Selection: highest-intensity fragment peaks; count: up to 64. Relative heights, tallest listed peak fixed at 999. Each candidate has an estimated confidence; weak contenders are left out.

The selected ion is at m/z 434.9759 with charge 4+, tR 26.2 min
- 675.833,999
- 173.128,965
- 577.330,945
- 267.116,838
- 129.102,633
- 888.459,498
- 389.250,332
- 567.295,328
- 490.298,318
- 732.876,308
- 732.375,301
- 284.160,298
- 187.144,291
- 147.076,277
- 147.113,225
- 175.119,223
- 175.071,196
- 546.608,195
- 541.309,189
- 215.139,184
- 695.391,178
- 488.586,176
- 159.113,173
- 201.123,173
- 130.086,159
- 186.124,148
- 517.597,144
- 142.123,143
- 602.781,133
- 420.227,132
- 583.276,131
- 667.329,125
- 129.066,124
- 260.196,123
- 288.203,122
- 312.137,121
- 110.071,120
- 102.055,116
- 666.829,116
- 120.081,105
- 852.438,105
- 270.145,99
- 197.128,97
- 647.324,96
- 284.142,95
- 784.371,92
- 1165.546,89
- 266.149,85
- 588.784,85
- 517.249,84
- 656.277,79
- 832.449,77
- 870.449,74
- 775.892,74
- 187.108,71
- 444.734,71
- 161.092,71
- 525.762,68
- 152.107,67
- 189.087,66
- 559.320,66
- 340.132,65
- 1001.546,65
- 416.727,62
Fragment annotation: 147.11 y1, 260.20 y2, 420.23 y3, 567.30 y4, 695.39 y5, 832.45 y6, 416.73 y6^2, 525.76 y7^2, 1165.55 y8, 583.28 y8^2, 647.32 y9^2, 675.83 y10^2, 732.38 y11^2, 488.59 y11^3, 775.89 y12^2, 517.60 y12^3, 546.61 y13^3, 187.11 b2, 129.10 y1-H2O, 130.09 y1-NH3, 517.25 y7-NH3^2, 666.83 y10-H2O^2, 159.11 a2, 110.07 imm. H, 120.08 imm. F, 667.33 y10-H2O^2 iso1, 732.88 y11^2 iso1
Call: VSSLGKDW(diox)HKFC(cam)LK - fairly high, 90%
Precursor error: +1.7 ppm
Intensity explained: 40%
From protein: Cysteine-rich protein 2 (CRIP2, P52943)
Location: 18-31
Measured neutral mass: 1735.874 Da
Residues whose order the peaks leave open: none

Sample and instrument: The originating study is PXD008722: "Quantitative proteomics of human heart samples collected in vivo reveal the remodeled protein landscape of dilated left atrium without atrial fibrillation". The sample is from Homo sapiens. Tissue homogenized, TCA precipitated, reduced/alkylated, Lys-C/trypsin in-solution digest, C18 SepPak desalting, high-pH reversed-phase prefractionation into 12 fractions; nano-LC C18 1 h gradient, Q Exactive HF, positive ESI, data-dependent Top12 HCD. Digest: trypsin. Fragmentation used: HCD.